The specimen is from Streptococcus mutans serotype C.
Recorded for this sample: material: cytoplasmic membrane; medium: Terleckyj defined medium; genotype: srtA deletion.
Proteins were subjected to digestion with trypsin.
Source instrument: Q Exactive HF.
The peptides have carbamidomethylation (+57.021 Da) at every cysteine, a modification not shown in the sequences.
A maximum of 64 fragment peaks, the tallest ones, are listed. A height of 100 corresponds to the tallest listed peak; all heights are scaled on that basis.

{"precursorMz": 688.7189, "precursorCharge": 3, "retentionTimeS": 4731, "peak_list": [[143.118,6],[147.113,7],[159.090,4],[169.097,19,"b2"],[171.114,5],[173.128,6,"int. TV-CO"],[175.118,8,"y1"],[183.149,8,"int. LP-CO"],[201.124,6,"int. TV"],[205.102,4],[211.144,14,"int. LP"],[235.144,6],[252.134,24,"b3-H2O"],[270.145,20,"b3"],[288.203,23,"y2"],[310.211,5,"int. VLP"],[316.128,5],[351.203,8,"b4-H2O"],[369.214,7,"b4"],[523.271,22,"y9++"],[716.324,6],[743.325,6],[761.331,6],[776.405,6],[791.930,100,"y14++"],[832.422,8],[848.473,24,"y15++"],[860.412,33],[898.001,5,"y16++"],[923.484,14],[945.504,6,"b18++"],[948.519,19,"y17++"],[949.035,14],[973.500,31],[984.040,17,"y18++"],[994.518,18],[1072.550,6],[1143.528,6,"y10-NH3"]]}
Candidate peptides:
  PATVLPLVIDAGTNREELR (90%)
Mods: none
Calculated mass: 2063.1375 Da
Matched intensity: 65%
Bond coverage: 8 of 18
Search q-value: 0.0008
Specificity: one end was not made by the enzyme